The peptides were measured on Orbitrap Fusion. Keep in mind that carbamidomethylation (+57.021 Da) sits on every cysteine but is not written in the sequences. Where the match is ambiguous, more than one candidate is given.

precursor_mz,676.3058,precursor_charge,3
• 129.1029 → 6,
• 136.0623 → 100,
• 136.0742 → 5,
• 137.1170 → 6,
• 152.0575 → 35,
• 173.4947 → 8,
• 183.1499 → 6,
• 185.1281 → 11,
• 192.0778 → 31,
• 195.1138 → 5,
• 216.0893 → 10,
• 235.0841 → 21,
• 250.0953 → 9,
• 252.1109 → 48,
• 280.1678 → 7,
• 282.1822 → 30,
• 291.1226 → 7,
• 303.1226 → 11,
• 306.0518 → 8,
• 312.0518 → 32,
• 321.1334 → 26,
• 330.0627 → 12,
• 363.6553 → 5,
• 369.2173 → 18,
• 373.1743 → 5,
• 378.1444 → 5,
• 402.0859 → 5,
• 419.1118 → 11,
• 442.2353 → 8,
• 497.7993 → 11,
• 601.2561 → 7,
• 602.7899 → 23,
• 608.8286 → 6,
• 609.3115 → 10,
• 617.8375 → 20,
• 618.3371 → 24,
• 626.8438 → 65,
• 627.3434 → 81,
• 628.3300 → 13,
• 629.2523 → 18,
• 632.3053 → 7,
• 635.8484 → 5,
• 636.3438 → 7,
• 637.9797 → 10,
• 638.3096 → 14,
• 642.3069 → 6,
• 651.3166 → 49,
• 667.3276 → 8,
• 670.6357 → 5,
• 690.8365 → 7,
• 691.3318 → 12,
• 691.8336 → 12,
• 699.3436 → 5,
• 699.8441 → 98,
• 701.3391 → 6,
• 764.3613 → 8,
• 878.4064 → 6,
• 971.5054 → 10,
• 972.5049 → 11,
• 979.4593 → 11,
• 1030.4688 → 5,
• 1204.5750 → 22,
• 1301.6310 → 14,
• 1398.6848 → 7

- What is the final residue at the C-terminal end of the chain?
  That is arginine (R).

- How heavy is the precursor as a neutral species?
  The calculation (m/z − 1.00728) × 3 returns 2025.896 Da.

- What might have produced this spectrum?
  NHS(+79.97)PLPPPQTNHEEPSR(+10.01) [99%]

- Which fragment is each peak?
  185.13 -> y1, 369.22 -> y3, 764.36 -> y6, 878.41 -> y7, 979.46 -> y8, 1204.58 -> y10, 602.79 -> y10^2, 1301.63 -> y11, 651.32 -> y11^2, 1398.68 -> y12, 699.84 -> y12^2, 252.11 -> b2, 419.11 -> b3, 629.25 -> b5, 363.66 -> b6^2, 642.31 -> y11-18^2, 690.84 -> y12-18^2, 691.33 -> y12-17^2, 235.08 -> b2-17, 321.13 -> b3-98, 402.09 -> b3-17, 628.33 -> b6-98, 1030.47 -> b9-18, 601.26 -> a5, 670.64 -> p-17^3, 195.11 -> PP internal, 378.14 -> S(+79.97)PL internal, 691.83 -> y12-17^2 isotope

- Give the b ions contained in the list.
  b2, b3, b5 and b6.

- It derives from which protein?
  Lymphocyte cytosolic protein 2 (LCP2, Q13094), residues 205 to 221.

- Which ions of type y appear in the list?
  y1, y3, y6, y7, y8, y10, y11 and y12.

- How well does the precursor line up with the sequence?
  The theoretical m/z is 676.3051, which gives an error of +1.1 ppm.